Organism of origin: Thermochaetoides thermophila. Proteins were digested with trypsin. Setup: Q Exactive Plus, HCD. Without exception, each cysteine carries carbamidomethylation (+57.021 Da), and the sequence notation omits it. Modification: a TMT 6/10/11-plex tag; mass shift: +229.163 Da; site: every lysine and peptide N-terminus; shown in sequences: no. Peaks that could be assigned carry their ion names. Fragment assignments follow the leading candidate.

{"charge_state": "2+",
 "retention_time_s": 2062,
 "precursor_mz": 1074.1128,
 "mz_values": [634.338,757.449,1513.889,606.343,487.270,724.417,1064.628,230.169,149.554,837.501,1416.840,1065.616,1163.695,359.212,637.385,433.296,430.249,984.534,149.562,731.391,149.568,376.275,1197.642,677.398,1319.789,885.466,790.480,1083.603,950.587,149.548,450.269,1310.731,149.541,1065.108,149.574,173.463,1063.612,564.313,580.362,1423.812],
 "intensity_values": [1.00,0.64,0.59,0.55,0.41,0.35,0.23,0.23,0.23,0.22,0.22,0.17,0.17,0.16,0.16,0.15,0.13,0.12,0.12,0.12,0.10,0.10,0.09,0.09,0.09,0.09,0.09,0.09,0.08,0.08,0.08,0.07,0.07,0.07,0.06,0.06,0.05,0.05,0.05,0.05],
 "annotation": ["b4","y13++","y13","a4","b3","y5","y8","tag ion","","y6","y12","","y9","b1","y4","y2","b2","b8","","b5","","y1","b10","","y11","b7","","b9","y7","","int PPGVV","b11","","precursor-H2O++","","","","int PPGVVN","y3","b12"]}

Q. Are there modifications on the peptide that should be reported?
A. No modification to report.

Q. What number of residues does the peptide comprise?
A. The peptide is 17 residues long.

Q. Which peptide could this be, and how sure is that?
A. EAGFPPGVVNIISGFGK
Match confidence: 0.99
Lower-ranked matches: nothing close

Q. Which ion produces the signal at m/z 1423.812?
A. Ion b12 is the peak at m/z 1423.812: the first 12 residues (EAGFPPGVVNII), charge 1+.

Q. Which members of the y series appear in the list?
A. y1, y2, y3, y4, y5, y6, y7, y8, y9, y11, y12 and y13.